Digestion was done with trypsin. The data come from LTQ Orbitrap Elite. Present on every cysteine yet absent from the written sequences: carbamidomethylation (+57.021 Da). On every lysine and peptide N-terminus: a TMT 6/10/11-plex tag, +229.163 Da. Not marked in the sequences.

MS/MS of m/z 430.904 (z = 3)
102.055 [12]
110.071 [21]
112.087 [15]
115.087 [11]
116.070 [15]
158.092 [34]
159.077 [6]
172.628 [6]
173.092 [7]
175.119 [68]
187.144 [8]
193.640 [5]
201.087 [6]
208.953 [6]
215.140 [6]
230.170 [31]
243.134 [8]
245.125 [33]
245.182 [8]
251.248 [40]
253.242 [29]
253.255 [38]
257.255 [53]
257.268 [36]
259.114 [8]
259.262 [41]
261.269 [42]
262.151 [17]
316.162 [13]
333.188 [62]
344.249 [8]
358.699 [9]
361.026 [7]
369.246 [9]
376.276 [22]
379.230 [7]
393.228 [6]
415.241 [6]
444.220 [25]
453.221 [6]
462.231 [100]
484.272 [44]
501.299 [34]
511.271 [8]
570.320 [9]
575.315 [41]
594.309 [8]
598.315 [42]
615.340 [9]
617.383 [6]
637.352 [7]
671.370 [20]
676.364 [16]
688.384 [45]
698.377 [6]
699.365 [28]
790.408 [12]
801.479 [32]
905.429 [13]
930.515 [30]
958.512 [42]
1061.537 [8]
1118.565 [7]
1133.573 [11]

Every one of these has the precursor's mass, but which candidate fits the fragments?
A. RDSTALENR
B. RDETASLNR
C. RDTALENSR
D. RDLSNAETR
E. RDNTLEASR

Option E. b and y ions matched in the spectrum: 6 for A, 6 for B, 7 for C, 6 for D and 15 for E.

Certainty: near certain, 99%
Assignments: 102.06 [imm. E] | 112.09 [imm. R-NH3] | 158.09 [y1-NH3] | 159.08 [AS internal] | 173.09 [EA-CO internal] | 175.12 [y1] | 187.14 [TL-CO internal] | 193.64 [b1++] | 201.09 [EA internal] | 215.14 [TL internal] | 230.17 [whole tag] | 243.13 [LE internal] | 245.13 [y2-NH3] | 262.15 [y2] | 316.16 [y3-NH3] | 333.19 [y3] | 358.70 [b4++] | 415.24 [b5++] | 444.22 [y4-H2O] | 453.22 [y8++] | 462.23 [y4] | 484.27 [b2-NH3] | 501.30 [b2] | 575.32 [y5] | 598.32 [b3-NH3] | 615.34 [b3] | 676.36 [y6] | 698.38 [b4-H2O] | 699.37 [b4-NH3] | 790.41 [y7] | 905.43 [y8] | 958.51 [b6]